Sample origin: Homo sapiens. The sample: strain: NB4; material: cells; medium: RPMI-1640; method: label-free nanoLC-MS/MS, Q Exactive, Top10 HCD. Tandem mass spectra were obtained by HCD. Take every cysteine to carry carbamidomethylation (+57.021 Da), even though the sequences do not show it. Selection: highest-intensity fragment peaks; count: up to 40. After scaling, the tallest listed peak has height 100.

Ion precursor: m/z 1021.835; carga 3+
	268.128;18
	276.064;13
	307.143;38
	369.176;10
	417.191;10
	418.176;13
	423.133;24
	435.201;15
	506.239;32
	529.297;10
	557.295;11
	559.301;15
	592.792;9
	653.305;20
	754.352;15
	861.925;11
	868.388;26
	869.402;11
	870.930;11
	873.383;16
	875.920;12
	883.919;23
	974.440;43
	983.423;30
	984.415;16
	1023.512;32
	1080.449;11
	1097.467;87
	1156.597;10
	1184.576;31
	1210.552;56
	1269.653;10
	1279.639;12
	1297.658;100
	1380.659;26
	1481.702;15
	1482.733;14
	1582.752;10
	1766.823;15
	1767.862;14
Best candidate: CDFITVHTPLLPSTTGLLNDNTFAQCK 99%
Modified residues: only the fixed ones; Calculated monoisotopic mass: 3062.4841 Da; From protein: D-3-phosphoglycerate dehydrogenase (PHGDH, O43175); Taxon: Homo sapiens; Neutral mass: 3062.483 Da
What each peak is: b(2) at 276.064, y(2) at 307.143, y(3)-H2O at 417.191, y(3)-NH3 at 418.176, b(3) at 423.133, y(3) at 435.201, y(4) at 506.239, internal-PSTTGL at 557.295, b(10)^2 at 592.792, y(5) at 653.305, y(6) at 754.352, b(16)-H2O^2 at 861.925, y(7) at 868.388, b(16)^2 at 870.930, b(7) at 873.383, y(16)^2 at 883.919, b(8) at 974.440, y(8) at 983.423, y(9)-NH3 at 1080.449, y(9) at 1097.467, b(10) at 1184.576, y(10) at 1210.552, b(23)^2 at 1279.639, b(11) at 1297.658, y(12) at 1380.659, y(13) at 1481.702, y(14) at 1582.752, y(16) at 1766.823